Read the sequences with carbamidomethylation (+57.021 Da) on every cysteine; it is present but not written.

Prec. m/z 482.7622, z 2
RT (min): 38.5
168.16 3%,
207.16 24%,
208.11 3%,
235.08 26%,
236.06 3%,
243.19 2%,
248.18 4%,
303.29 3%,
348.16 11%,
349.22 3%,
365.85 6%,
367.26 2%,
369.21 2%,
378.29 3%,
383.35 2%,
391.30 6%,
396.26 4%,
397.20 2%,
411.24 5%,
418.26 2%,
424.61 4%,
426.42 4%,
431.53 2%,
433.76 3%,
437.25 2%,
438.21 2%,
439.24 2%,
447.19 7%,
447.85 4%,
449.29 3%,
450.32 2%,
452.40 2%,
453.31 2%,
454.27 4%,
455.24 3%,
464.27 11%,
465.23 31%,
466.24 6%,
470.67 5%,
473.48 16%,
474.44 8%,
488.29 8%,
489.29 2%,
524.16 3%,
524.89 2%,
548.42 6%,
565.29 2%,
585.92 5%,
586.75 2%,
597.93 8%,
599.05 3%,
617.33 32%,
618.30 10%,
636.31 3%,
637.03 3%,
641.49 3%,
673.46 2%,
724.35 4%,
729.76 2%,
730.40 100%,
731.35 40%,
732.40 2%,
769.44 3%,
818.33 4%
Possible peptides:
1. AYLEPMLK, probability 0.99
Modified residues: none
Elemental formula: C45H73N9O12S
Precursor mass error: -0.1 ppm
Backbone bonds with an ion: 5 of 7
From protein: Fe-assimilating protein 1 (h43, Q9LD42)
Species: Chlamydomonas reinhardtii
Precursor neutral mass: 963.510 Da
Peptide ends: one end was not made by the enzyme
Residues whose order the peaks leave open: A1-Y2, M6-L7
What each peak is: 207.16 (a2), 235.08 (b2), 243.19 (y2-NH3), 348.16 (b3), 391.30 (y3), 473.48 (p-H2O 2+), 488.29 (y4), 489.29 (y4 isotope), 617.33 (y5), 618.30 (y5 isotope), 730.40 (y6), 731.35 (y6 isotope), 818.33 (b7)

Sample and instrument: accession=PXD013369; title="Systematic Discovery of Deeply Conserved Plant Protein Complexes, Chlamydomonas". Biological source: Chlamydomonas reinhardtii. The sample: run type: fraction series; material: whole cells; fraction: 50. Proteolysis: trypsin. Precursors were fragmented using CID. Expect fragment mass errors of up to 0.5 m/z.